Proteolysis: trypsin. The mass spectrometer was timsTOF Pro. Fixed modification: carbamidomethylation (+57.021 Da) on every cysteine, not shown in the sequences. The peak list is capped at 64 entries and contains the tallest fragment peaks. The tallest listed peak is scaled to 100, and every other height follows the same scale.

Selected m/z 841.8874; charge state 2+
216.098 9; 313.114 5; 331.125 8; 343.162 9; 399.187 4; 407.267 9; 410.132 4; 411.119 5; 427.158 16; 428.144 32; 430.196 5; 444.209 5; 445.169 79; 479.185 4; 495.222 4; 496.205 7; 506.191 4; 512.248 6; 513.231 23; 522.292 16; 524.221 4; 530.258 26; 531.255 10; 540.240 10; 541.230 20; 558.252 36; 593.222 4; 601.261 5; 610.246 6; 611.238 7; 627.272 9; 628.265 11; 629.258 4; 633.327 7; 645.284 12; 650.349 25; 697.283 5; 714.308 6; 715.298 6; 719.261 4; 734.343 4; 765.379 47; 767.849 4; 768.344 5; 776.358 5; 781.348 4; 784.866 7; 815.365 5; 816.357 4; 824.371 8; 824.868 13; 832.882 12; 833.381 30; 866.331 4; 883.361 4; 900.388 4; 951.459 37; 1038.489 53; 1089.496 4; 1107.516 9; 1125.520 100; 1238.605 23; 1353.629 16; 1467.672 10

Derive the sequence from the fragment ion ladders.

The precursor is at m/z 841.8874, its charge is 2+, and its neutral mass is 1681.760 Da.

The y ladder begins at 19.018 (water plus a proton) and is read from the C-terminus:
y? 407.267: +388.249 = unidentified residues
y? 522.292: +115.025 = D
y? 650.349: +128.057 = Q
y? 765.379: +115.030 = D
y? 951.459: +186.080 = W
y? 1038.489: +87.030 = S
y? 1125.520: +87.031 = S
y? 1238.605: +113.085 = L/I
y? 1353.629: +115.024 = D
y? 1467.672: +114.043 = N
What remains between the final y ion and the whole peptide (MH+)? 215.10 = possibly N + T, or Q + S (order not shown)

b ions in order from the N-terminus, measured from a proton (1.007):
b2 216.098: +215.091 = possibly N + T, or Q + S (order not shown)
b4 445.169: +229.071 = possibly D + N (order not shown)
b5 558.252: +113.083 = L/I
b6 645.284: +87.032 = S

Putting the steps together: <215.091>NDLSSWDQD<388.249>. This is not a full sequence. Leu and Ile weigh the same, so both are written L.

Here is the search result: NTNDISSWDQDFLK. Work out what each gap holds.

NT weighs 215.091, for the gap of 215.091.
FLK weighs 388.247, for the gap of 388.249.
Its calculated mass is 1681.758 Da, and the precursor gives 1681.760.

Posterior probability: 0.99
Peak annotations: 1125.520 [y_9], 445.169 [b_4], 1038.489 [y_8], 765.379 [y_6], 951.459 [y_7], 558.252 [b_5], 428.144 [b_4-NH3], 833.381 [precursor-NH3++], 530.258 [a_5], 650.349 [y_5], 1238.605 [y_10], 541.230 [b_5-NH3], 427.158 [b_4-H2O], 522.292 [y_4], 1353.629 [y_11], 832.882 [precursor-H2O++], 645.284 [b_6], 540.240 [b_5-H2O], 1467.672 [y_12], 407.267 [y_3], 343.162 [internal-NDI], 627.272 [b_6-H2O], 1107.516 [y_9-H2O], 216.098 [b_2], 331.125 [internal-TND], 633.327 [y_5-NH3], 784.866 [y_13++], 714.308 [b_7-H2O], 430.196 [internal-NDIS], 313.114 [b_3-NH3], 776.358 [y_13-NH3++], 444.209 [internal-TNDI], 734.343 [y_12++], 506.191 [internal-DQDF], 900.388 [b_8-H2O]